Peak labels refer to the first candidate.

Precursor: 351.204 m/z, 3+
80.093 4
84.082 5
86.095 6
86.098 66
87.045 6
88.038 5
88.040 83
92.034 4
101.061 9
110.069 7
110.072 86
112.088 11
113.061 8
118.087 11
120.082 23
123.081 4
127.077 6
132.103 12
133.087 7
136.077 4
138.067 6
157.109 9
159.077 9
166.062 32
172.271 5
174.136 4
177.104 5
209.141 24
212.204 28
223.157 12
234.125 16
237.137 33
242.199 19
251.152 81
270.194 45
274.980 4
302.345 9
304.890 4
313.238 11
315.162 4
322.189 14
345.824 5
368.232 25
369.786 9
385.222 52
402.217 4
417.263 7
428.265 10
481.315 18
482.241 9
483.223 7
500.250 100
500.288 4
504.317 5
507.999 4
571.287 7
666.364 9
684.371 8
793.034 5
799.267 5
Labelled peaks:
132.10,y1 +L
368.23,y3 +HV
481.32,y4 +I
270.19,b2 +RL
385.22,b3 +D
500.25,b4 +D
571.29,b5 +A
684.37,b6 +I
482.24,b4-H2O
483.22,b4-NH3
666.36,b6-H2O
402.22,b7-H2O²⁺
242.20,a2
209.14,internal HV-CO
223.16,internal IH-CO
237.14,internal HV
251.15,internal IH
322.19,internal AIH
86.10,imm L/I
88.04,imm D
110.07,imm H
112.09,imm R-NH3
Possible identities:
1. RLDDAIHVL: 99%
Modifications: none; Share of listed intensity explained: 70%; Cleavages seen: 6 of 8; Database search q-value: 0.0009; Observed mass: 1050.590 Da; Order taken from the database: R1-L2, H7-V8

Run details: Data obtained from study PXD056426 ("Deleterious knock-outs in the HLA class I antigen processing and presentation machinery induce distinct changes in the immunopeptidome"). Organism(s): Homo sapiens. Enzyme field: none; sample not digested. The instrument in this experiment was Q Exactive HF; ions were fragmented by HCD.